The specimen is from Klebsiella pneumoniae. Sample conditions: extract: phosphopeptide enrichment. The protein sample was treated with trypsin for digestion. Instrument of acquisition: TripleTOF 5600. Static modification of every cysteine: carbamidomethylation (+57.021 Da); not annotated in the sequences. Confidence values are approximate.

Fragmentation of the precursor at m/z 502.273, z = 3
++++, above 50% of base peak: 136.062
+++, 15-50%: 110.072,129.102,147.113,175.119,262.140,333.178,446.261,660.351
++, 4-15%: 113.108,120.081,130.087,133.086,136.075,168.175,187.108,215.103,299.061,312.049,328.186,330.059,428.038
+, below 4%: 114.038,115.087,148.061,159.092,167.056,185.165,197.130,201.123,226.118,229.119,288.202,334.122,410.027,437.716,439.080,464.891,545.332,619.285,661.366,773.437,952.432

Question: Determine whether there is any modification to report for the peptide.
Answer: Yes, it carries oxidation on M1.

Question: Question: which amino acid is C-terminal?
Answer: Lysine, symbol K.

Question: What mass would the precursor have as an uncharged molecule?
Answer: Neutral mass: 1503.797 Da; formula: (m/z − 1.00728) × 3.

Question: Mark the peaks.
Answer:
ion	m/z
y1	147.11
y2	262.14
y3	333.18
y4	446.26
y5	545.33
y6	660.35
y7	773.44
b5	619.29
y1-H2O	129.10
y1-NH3	130.09
int(IDV)	328.19

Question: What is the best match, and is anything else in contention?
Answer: M(+15.99)NKTQLIDVIADK
Certainty: near certain

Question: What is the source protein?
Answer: DNA-binding protein HU-alpha (hupA, A0A927D8S4), residues 1 to 13 (shared; other genes: 1).

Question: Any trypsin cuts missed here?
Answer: 1 in total, after K3.

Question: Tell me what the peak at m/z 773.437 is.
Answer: The ion at m/z 773.437 is y7, corresponding to the last 7 residues (IDVIADK), charge 1+.